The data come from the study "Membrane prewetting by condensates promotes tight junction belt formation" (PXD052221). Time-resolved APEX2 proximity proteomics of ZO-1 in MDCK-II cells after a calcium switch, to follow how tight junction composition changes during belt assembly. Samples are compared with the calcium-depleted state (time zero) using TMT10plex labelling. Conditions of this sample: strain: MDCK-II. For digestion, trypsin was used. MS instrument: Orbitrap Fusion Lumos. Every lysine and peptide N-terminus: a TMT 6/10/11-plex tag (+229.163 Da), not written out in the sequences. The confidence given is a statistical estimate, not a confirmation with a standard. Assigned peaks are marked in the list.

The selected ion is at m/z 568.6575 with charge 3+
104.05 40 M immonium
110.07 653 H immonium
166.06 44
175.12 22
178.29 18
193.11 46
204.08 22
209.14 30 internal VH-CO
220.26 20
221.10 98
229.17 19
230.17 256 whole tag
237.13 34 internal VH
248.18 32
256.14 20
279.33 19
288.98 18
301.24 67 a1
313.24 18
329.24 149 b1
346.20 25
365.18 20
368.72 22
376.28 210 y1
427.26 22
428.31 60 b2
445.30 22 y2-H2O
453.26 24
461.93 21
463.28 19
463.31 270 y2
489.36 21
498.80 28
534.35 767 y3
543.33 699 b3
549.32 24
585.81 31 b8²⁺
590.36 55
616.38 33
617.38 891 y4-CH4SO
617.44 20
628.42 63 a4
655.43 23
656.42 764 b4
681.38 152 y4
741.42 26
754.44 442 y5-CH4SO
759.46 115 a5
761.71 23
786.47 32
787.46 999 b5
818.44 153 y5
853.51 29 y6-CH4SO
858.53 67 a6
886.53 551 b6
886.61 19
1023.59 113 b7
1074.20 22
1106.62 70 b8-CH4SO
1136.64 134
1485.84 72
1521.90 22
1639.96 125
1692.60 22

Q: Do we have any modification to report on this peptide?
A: Yes, record oxidation on M8.

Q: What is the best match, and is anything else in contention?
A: VVDLMVHM(ox)ASK, probability 0.99

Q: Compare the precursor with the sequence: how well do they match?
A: With a calculated m/z of 568.6578, the error comes to -0.5 ppm.